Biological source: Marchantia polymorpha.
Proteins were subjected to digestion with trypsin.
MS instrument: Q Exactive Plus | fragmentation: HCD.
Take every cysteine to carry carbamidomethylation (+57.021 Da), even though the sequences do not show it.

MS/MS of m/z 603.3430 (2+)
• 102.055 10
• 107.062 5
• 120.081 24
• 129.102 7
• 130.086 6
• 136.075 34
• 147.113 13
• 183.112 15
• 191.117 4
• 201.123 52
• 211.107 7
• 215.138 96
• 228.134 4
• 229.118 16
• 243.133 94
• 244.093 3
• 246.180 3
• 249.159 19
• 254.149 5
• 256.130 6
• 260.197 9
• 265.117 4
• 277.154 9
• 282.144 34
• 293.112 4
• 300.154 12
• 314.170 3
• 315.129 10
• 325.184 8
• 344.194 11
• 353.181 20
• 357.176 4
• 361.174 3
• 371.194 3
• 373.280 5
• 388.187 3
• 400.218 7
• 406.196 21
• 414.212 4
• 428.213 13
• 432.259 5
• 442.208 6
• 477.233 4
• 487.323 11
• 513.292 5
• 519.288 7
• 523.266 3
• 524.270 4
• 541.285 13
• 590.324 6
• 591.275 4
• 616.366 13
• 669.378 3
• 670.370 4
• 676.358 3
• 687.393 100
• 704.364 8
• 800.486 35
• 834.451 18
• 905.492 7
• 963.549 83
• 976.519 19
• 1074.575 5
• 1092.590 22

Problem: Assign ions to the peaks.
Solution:
y1 +K	147.113
y2 +L	260.197
y3 +I	373.280
y4 +N	487.323
y5 +E	616.366
y7 +LA	800.486
y8 +Y	963.549
y9 +E	1092.590
b2 +IE	243.133
b3 +Y	406.196
b5 +LA	590.324
y1-H2O	129.102
y1-NH3	130.086
y6-NH3	670.370
y9-H2O	1074.575
b3-H2O	388.187
a2	215.138
internal-NI	228.134
internal-EN	244.093
internal-YL-CO	249.159
internal-EY-CO	265.117
internal-YL	277.154
internal-EY	293.112
internal-LAE	314.170
internal-AEN	315.129
internal-ENI	357.176
internal-LAEN	428.213
internal-EYLA	477.233
Imm-E	102.055
Imm-Y	136.075

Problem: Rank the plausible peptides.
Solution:
1) IEYLAENILK - confident, 99%
Further peaks fit a co-eluting peptide: EVAAFPASWVK, 2+, precursor 602.82. Ions: b2 229.118, y2 246.180, b3 300.154, b4 371.194, y3 432.259, y4 519.288, y7 834.451, y8 905.492, y9 976.519